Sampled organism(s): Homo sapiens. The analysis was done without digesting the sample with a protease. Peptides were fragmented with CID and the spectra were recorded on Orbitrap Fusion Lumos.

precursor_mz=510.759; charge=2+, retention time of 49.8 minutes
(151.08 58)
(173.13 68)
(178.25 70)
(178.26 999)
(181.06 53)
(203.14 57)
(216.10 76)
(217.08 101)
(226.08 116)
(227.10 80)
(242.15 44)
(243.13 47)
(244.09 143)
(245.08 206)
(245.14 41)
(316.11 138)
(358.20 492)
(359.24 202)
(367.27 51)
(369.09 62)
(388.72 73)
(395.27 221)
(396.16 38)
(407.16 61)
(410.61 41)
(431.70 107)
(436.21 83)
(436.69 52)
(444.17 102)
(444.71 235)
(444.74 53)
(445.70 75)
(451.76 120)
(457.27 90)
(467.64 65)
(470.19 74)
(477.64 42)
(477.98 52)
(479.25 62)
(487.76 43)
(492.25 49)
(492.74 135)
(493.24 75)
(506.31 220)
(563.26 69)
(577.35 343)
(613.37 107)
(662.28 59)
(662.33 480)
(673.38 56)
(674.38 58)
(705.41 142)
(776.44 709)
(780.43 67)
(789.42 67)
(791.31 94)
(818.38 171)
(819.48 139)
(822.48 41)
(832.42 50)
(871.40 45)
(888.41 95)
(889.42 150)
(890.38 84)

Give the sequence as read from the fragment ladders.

Precursor at m/z 510.759 and 2+, hence neutral mass 1019.503 Da.

The y ladder begins at 19.018 (water plus a proton) and is read from the C-terminus:
y2 203.14: +184.12 = a gap that may be A + L/I (this step gives no order)
y3 359.24: +156.10 = R
y4 506.31: +147.07 = F
y5 577.35: +71.04 = A
y6 705.41: +128.06 = Q
From the final y ion to the full peptide (MH+): 315.10 = a gap of unknown composition

With a proton (1.007) as the starting point, the b ladder from the N-terminus reads:
b2 245.08: +244.07 = a gap that may be D + E, or M(+15.99) + P (this step gives no order)
b3 316.11: +71.03 = A
b4 444.17: +128.06 = Q
b6 662.28: +218.11 = a gap that may be A + F (this step gives no order)
b7 818.38: +156.10 = R
b8 889.42: +71.04 = A
Gap from the last b ion to MH+ - H2O: 113.08 = L/I

That gives (244.07 Da)AQAFRAL; these steps do not settle the rest. Each L may be isoleucine.

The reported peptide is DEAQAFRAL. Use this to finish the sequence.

244.07 = DE (calculated 244.070)
The whole peptide comes to 1019.504 Da, against 1019.503 measured.

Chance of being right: 0.99
Fragment ions:
  203.14 y2 +AL
  359.24 y3 +R
  506.31 y4 +F
  577.35 y5 +A
  705.41 y6 +Q
  388.72 y7++ +A
  245.08 b2 +DE
  316.11 b3 +A
  444.17 b4 +Q
  662.28 b6 +AF
  818.38 b7 +R
  889.42 b8 +A
  436.21 b8-H2O++
  217.08 a2